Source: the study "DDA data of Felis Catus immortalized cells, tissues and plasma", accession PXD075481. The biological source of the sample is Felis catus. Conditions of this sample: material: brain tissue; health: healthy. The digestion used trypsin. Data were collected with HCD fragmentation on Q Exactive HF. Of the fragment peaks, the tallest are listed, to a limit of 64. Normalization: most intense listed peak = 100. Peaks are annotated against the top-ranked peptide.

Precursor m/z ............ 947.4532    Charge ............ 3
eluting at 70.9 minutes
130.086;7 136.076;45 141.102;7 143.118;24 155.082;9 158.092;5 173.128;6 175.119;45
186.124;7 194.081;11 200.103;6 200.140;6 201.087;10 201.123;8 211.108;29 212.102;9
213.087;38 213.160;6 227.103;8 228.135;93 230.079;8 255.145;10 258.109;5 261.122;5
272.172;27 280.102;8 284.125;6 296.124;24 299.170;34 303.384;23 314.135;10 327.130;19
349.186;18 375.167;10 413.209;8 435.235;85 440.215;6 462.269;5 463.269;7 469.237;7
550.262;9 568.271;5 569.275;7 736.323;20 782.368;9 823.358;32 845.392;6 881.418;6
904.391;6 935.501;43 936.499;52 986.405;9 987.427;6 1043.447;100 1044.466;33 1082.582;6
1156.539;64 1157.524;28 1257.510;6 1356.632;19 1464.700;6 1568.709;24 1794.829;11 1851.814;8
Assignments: 136.08 immonium Y; 155.08 internal GP; 158.09 y1-NH3; 173.13 internal TV-CO; 175.12 y1; 186.12 internal GK; 200.10 internal QA; 200.14 a2; 201.09 internal AE; 201.12 internal TV; 211.11 b2-NH3; 213.09 internal PD; 213.16 internal VI; 227.10 internal PE; 228.14 b2; 230.08 internal ND; 255.15 y2-NH3; 261.12 internal YP; 272.17 y2; 284.13 internal GPE; 296.12 internal PDT-H2O; 299.17 b3; 314.14 internal PDT; 435.24 y3; 550.26 y4; 736.32 y6; 823.36 y7; 986.41 y8; 1043.45 y9; 1044.47 b20-NH3(2+); 1156.54 y10; 1356.63 y12; 1568.71 y14; 1794.83 y16; 1851.81 y17
Ranked matches:
#1 VQAENDFGKGPEPDTVIGYSGEDYPR | very strong
Formula: C124H182N32O45 | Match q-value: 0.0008 | Organism: Felis catus | Order not fixed by the main ion series: V1-Q2, E4-K9, P11-E12, P13-D14, T15-V16, G21-E22